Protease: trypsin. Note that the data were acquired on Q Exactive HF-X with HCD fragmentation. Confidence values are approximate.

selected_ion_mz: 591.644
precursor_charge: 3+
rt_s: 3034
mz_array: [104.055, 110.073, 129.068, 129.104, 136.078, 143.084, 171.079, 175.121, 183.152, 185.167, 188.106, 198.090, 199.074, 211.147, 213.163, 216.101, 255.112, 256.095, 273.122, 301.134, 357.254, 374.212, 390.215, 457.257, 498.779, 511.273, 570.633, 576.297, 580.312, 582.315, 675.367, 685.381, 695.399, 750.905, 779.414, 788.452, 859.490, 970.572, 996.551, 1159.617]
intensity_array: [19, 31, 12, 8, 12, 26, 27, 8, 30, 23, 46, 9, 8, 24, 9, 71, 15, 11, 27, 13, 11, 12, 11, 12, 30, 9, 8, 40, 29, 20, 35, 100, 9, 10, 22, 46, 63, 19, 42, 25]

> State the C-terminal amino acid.
Arginine, written R.

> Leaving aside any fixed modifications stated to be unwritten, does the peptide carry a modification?
No modifications to list.

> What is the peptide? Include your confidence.
NTGMPIYHALVWQSR [99%]

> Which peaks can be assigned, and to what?
104.055 [imm M], 110.073 [imm H], 136.078 [imm Y], 175.121 [y1], 183.152 [int PI-CO], 185.167 [int LV-CO], 188.106 [a2], 198.090 [b2-H2O], 199.074 [b2-NH3], 211.147 [int PI], 213.163 [int LV], 216.101 [b2], 255.112 [b3-H2O], 256.095 [b3-NH3], 273.122 [b3], 301.134 [int YH], 374.212 [int PIY], 390.215 [y3], 498.779 [y8++], 511.273 [int PIYH], 576.297 [y4], 580.312 [y9++], 582.315 [int PIYHA], 675.367 [y5], 685.381 [y11++], 695.399 [int PIYHAL], 750.905 [y12++], 779.414 [y13++], 788.452 [y6], 859.490 [y7], 996.551 [y8], 1159.617 [y9]

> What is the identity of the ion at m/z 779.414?
At m/z 779.414: y13++, corresponding to the last 13 residues (GMPIYHALVWQSR), charge 2+.

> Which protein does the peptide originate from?
Glycerol kinase (glpK, A0AAW8RBP6, Carnobacterium divergens), residues 92 to 106.

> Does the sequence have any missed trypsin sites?
The peptide contains none.